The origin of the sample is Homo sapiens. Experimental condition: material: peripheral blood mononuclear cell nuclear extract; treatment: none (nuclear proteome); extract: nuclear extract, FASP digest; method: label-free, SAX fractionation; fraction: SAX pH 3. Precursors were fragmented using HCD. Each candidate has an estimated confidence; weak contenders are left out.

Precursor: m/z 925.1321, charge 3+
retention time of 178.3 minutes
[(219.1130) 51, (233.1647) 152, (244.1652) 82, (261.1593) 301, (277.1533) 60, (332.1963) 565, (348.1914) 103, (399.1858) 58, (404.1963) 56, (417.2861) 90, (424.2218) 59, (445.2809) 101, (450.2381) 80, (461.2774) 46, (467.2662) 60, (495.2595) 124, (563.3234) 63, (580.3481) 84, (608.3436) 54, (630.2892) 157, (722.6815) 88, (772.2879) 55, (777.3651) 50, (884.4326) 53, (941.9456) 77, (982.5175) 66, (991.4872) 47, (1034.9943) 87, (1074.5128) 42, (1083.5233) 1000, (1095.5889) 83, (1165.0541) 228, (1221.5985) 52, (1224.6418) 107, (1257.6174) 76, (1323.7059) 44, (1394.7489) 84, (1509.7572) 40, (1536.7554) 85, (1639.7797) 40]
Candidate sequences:
1) LFALYPSVDEEDAVEIRPVPEC(cam)PK - firm, 99%
PTMs: carbamidomethylation on C22
Molecular formula: C125H193N29O40S
Theoretical neutral mass: 2772.3680 Da
Explained intensity: 84%
Backbone bonds with an ion: 16 of 23
Neutral mass: 2772.374 Da
Fragment matches: 244.17 (y2); 404.20 (y3); 630.29 (y5); 982.52 (y8); 1095.59 (y9); 1224.64 (y10); 1323.71 (y11); 1394.75 (y12); 884.43 (y15++); 941.95 (y16++); 991.49 (y17++); 1034.99 (y18++); 1083.52 (y19++); 1165.05 (y20++); 1221.60 (y21++); 261.16 (b2); 332.20 (b3); 445.28 (b4); 608.34 (b5); 1074.51 (y19-H2O++); 233.16 (a2); 417.29 (a4); 580.35 (a5); 219.11 (FA internal); 277.15 (LY internal); 348.19 (ALY internal); 399.19 (PSVD internal); 495.26 (FALY internal)